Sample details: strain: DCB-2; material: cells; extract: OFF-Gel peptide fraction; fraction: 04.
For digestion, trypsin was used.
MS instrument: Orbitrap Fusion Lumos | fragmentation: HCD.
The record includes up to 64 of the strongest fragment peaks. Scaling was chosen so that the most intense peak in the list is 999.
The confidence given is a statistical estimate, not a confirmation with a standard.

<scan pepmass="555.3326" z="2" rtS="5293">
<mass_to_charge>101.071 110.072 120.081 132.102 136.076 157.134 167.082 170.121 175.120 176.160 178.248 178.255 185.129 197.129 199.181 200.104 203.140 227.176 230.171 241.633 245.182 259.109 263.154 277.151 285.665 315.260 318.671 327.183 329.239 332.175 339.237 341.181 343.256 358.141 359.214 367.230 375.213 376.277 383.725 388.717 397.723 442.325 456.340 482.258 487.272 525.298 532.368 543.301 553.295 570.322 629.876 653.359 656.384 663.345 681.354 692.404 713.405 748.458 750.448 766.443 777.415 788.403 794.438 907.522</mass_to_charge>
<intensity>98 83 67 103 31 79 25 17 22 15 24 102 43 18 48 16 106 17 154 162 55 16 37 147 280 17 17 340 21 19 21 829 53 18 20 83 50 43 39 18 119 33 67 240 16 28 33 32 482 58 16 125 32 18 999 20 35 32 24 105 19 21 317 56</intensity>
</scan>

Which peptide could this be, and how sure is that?
#1 (tmt)-HDAQLLAL: 99%

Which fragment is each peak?
b4 (681.354); b4^2 (341.181); b3 (553.295); b5 (794.438); b2 (482.258); cleaved tag (230.171); a4 (653.359); b5^2 (397.723); y2 (203.140); a5 (766.443); y1 (132.102); imm(Q) (101.071); imm(H) (110.072); b1 (367.230); b6 (907.522); LL-CO internal (199.181); y2-H2O (185.129); a3 (525.298); a1 (339.237); b4-H2O^2 (332.175); b5-NH3 (777.415); b5-H2O^2 (388.717); b4-H2O (663.345); LL internal (227.176); AQ internal (200.104)

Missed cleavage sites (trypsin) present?
No missed sites.